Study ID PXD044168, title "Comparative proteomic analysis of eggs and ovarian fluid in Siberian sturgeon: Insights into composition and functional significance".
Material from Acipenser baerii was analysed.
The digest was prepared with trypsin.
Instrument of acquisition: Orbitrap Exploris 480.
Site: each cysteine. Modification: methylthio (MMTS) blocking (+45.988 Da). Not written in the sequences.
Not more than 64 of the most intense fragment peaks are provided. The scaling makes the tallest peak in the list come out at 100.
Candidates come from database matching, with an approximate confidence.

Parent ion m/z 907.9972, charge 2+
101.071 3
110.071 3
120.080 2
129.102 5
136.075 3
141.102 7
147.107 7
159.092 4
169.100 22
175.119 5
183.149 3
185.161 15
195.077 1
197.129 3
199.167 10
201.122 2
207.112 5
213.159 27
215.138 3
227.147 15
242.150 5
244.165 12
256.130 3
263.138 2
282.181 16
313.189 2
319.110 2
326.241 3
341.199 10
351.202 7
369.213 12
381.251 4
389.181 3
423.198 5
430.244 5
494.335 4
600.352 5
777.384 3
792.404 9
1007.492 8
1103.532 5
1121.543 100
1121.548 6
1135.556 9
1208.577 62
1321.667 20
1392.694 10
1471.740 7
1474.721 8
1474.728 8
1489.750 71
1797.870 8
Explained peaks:
- y1, 175.12
- y7, 792.40
- y10, 1121.54
- y11, 1208.58
- y12, 1321.67
- y13, 1392.69
- y14, 1489.75
- b2, 213.16
- b3, 326.24
- b5, 494.34
- y10-H2O, 1103.53
- y14-H2O, 1471.74
- int(LS), 201.12
- int(LPA), 282.18
- int(PALS), 369.21
- imm. Q, 101.07
Possible sequences: {"VLLPALSPTMTMGTVQR": 0.99}
Molecular formula: C79H139N21O23S2
Calculated mass: 1813.9794 Da
Matched intensity: 62%
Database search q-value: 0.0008
Residues whose order the peaks leave open: V1-L2, P8-M10, T11-Q16